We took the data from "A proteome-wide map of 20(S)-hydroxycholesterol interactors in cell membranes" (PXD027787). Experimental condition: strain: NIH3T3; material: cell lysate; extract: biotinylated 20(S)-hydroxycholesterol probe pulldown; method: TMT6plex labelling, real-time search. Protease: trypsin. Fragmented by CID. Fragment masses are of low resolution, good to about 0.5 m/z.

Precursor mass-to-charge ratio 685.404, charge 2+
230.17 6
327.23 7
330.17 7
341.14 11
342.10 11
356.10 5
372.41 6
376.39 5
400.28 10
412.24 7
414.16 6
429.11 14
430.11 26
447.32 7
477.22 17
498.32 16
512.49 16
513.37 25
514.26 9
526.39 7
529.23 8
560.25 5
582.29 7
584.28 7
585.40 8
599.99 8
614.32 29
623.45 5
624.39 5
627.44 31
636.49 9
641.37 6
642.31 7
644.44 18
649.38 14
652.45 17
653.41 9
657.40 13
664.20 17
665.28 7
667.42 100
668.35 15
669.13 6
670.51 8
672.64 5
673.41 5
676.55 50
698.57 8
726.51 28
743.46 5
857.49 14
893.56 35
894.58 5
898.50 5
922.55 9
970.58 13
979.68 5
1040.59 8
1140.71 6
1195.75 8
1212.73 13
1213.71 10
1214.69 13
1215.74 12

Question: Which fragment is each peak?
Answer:
* 644.44 = y6
* 743.46 = y7
* 857.49 = y8
* 970.58 = y9
* 400.28 = b2
* 513.37 = b3
* 627.44 = b4
* 726.51 = b5
* 922.55 = b7
* 979.68 = b8
* 1195.75 = b10
* 529.23 = y5-H2O
* 676.55 = precursor-H2O++
* 514.26 = b3 13C

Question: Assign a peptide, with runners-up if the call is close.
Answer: [TMT6plex]-GIINVPVGSER
Est. probability: 99%